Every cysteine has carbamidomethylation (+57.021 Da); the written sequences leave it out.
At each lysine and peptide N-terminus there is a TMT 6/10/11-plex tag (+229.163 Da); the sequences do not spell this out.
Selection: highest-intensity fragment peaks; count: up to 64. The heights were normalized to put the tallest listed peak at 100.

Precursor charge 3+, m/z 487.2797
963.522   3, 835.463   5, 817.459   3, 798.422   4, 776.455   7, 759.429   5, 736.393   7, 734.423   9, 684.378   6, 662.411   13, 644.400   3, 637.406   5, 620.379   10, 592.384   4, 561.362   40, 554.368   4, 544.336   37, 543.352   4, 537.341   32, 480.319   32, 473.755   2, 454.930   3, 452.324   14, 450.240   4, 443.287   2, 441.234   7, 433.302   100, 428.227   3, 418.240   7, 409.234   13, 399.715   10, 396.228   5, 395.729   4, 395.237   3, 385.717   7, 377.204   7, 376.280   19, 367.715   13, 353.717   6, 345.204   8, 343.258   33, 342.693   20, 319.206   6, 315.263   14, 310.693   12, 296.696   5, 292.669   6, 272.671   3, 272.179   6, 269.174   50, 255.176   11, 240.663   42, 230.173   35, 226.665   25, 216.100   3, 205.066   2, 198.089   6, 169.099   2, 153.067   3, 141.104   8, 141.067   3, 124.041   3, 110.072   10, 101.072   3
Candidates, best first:
1) LHGM(+15.99)NTQGK | firm
Theoretical neutral mass: 1458.8019 Da; Matched intensity: 74%; From protein: Sigma54 specific transcriptional regulator, Fis family (Dhaf_2964, B8FYR4); Position in protein: 559-567; Species: Desulfitobacterium hafniense; Precursor neutral mass: 1458.817 Da
Matched peaks: 433.302: y2, 269.174: b3²⁺, 240.663: b2²⁺, 561.362: y3, 544.336: y3-NH3, 230.173: tag ion, 343.258: b1, 480.319: b2, 537.341: b3, 342.693: b4²⁺, 376.280: y1, 452.324: a2, 315.263: a1, 662.411: y4, 110.072: imm. H, 620.379: b4-CH4SO, 399.715: b5²⁺, 734.423: b5-CH4SO, 441.234: b6-H2O²⁺, 776.455: y5, 198.089: internal NT-H2O, 684.378: b4, 759.429: y5-NH3, 543.352: y3-H2O, 798.422: b5, 450.240: b6²⁺, 216.100: internal NT, 272.671: y3-NH3²⁺, 101.072: imm. Q, 644.400: y4-H2O, 205.066: internal GM(+15.99)

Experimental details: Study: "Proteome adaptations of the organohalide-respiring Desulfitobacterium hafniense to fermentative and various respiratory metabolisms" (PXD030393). Organism: Desulfitobacterium hafniense DCB-2. Recorded for this sample: strain: DCB-2; material: cells; extract: OFF-Gel peptide fraction; fraction: 12. The enzyme used for digestion was trypsin. Measured on Orbitrap Fusion Lumos (HCD).